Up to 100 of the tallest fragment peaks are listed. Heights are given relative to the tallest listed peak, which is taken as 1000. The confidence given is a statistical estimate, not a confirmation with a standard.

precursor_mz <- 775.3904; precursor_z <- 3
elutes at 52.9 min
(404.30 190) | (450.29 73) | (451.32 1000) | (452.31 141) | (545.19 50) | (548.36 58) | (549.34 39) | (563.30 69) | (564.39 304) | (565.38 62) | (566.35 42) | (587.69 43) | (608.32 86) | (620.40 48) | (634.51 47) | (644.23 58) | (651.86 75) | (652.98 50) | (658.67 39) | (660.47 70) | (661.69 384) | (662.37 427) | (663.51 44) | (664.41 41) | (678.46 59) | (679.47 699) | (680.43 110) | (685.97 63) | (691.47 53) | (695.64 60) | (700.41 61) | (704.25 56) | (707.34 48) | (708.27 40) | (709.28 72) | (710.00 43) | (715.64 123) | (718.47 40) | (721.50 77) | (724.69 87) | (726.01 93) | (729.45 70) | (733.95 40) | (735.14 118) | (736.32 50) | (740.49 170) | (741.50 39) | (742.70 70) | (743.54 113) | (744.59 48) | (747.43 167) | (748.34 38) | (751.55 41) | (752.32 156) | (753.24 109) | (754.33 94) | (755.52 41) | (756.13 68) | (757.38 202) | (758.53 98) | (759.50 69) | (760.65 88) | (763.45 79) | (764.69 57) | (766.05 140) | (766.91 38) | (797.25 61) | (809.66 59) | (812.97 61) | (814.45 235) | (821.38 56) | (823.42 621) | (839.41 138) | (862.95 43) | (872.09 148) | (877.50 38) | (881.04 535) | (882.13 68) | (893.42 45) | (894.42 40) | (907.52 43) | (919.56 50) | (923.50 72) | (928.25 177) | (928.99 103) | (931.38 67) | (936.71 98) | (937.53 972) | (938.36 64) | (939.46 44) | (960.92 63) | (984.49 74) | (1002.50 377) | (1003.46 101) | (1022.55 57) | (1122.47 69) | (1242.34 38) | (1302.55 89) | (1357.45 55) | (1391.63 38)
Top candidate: (tmtpro)-VGM(ox)GSSYN(deam)GQDEVDIK(tmtpro)
Estimated confidence: fairly confident
Modifications: a TMTpro tag on the N-terminus, oxidation on M3, deamidation on N8 and a TMTpro tag on K16; Chemical formula: C86[13C]14H160N20[15N]4O36S; Calculated mass: 2323.1499 Da; Bonds covered: 10 of 15; Protein: Alpha-ketoglutarate-dependent dioxygenase FTO (FTO, Q9C0B1); Species: Homo sapiens; Precursor neutral mass: 2323.149 Da
Peak identities:
- 404.30: b1
- 451.32: y1
- 452.31: y1 isotope
- 564.39: y2
- 565.38: y2 isotope
- 608.32: b3
- 661.69: y9++
- 679.47: y3
- 680.43: y3 isotope
- 709.28: b11++
- 743.54: y10++
- 752.32: b5
- 814.45: b13-H2O++
- 823.42: b13++
- 839.41: b6
- 872.09: b14-H2O++
- 881.04: b14++
- 907.52: y5
- 937.53: b15++
- 960.92: y15++
- 984.49: b7-H2O
- 1002.50: b7
- 1003.46: b7 isotope
- 1022.55: y6
- 1302.55: b10

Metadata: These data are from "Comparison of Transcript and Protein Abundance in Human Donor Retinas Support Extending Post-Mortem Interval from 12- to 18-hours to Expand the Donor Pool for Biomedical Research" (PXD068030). organism=Homo sapiens. Sample conditions: material: retina (macular punch inferior to fovea); mixed in multiplex: post-mortem interval 12 h and 18 h, 7 donors; fraction: high pH fraction 20% acetonitrile. Proteins were cut into peptides with trypsin. Instrument and fragmentation method: Orbitrap Eclipse, CID. MS2 resolution: low (0.5 m/z tolerance).